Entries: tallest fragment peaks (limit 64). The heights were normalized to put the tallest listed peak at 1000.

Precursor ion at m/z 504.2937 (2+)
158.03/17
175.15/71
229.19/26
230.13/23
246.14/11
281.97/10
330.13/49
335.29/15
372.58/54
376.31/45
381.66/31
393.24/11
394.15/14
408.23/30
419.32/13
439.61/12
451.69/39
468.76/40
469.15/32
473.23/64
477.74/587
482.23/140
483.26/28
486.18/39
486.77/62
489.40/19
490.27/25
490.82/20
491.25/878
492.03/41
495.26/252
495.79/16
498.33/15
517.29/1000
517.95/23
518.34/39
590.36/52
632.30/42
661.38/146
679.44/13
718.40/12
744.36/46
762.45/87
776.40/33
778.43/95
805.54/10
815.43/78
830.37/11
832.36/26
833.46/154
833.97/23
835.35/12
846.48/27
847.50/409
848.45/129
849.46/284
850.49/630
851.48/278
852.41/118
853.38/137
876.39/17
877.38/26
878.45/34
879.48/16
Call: [+304.2071]-ADVATAR - 99%
Elemental formula: C36[13C]7H75N11[15N]2O14
Monoisotopic mass: 1006.5732 Da
Mass error: -0.3 ppm
Matched intensity: 45%
Backbone bonds with an ion: 6 of 6
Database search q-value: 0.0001
Protein match: Putative secreted protein (KY5_1774c, A0A291Q5B0)
Location: 101-107
Protein's organism: Streptomyces formicae
Stretches of unproven order: none
Peak assignments: y(5)+ (517.29) | b(2)+ (491.25) | precursor-H2O++ (495.26) | b(6)+ (833.46) | b(4)+ (661.38) | b(5)+ (762.45) | b(6)-H2O+ (815.43) | y(1)+ (175.15) | b(2)-H2O+ (473.23) | b(3)+ (590.36) | y(3)-NH3+ (330.13) | b(5)-H2O+ (744.36) | b(1)+ (376.31) | y(6)+ (632.30) | y(2)-NH3+ (229.19) | y(2)+ (246.14)

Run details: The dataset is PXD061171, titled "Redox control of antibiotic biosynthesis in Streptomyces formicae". Organism of origin: Streptomyces formicae. Conditions of this sample: material: whole-cell biomass; medium: SFM agar; time: 5 days growth. The peptides come from proteins digested with trypsin. The measurements used Orbitrap Eclipse as the mass spectrometer and CID for fragmentation. Expect fragment mass errors of up to 0.5 m/z.